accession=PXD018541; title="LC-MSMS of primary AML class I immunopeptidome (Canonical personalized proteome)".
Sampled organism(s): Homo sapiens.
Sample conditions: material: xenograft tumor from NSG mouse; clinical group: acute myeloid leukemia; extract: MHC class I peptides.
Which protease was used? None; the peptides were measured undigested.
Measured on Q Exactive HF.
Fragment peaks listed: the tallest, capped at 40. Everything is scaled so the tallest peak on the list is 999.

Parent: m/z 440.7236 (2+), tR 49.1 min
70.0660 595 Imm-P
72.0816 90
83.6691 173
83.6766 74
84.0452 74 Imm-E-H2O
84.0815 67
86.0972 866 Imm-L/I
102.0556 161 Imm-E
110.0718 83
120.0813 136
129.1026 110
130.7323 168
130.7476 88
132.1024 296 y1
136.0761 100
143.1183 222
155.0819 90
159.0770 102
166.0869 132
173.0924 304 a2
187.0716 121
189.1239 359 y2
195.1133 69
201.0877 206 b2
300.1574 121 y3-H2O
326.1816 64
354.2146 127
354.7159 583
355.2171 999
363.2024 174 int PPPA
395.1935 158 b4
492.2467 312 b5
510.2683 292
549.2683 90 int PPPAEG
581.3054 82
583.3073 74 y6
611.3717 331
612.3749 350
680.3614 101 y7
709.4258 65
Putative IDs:
  AEPPPAEGL (confidence 98%)
Elemental formula: C39H61N9O14
Calculated mass: 879.4338 Da
Mass error: -1.3 ppm
Share of listed intensity explained: 45%
Bonds covered: 6 of 8
Protein match: Eukaryotic translation initiation factor 3 subunit B (EIF3B, P55884)
Location: 26-34
Taxon: Homo sapiens